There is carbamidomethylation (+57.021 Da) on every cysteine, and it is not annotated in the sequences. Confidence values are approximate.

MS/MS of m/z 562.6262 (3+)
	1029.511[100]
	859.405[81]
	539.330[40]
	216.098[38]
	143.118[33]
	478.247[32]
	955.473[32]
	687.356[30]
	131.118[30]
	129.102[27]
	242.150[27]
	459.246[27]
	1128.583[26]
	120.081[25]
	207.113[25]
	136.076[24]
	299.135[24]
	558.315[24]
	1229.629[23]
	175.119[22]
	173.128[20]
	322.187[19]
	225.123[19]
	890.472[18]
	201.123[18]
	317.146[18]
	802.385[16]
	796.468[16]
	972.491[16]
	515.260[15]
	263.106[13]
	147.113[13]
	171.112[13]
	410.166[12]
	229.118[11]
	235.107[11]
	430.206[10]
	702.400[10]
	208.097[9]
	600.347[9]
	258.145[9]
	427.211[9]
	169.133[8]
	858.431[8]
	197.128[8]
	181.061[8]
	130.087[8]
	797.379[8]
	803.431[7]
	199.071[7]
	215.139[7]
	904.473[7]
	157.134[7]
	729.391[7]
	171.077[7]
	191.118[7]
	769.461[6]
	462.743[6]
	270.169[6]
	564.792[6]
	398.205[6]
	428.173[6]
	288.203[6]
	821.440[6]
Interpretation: IQSQTVGLGDEVHFR
Confidence: 0.99
Modified residues: none; Elemental formula: C73H116N22O24; Bond coverage: 12 of 14; Organism: Danio rerio; Measured neutral mass: 1684.857 Da; Order not shown by the fragments: I1-Q2, S3-Q4
Fragment assignments:
ion	m/z
y_9	1029.511
y_7	859.405
int(QS)	216.098
int(GL-CO)	143.118
y_5	687.356
b_2	242.150
y_3	459.246
y_10	1128.583
immonium F	120.081
int(SQT-H2O)	299.135
y_4	558.315
y_11	1229.629
y_1	175.119
int(TV-CO)	173.128
y_2	322.187
b_2-NH3	225.123
int(TV)	201.123
int(SQT)	317.146
y_6	802.385
y_8	972.491
y_9 2+	515.260
int(GL)	171.112
int(EV)	229.118
y_7 2+	430.206
int(TVG)	258.145
y_10 2+	564.792

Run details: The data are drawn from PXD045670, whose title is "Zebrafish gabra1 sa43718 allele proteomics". organism=Danio rerio. TCA precipitation, PreOmics iST tryptic digestion, C18 nanoLC (180 min gradient), Q Exactive Plus DDA top10 positive mode, label-free spectral counts. Recorded for this sample: material: whole brain homogenate. Enzyme: trypsin.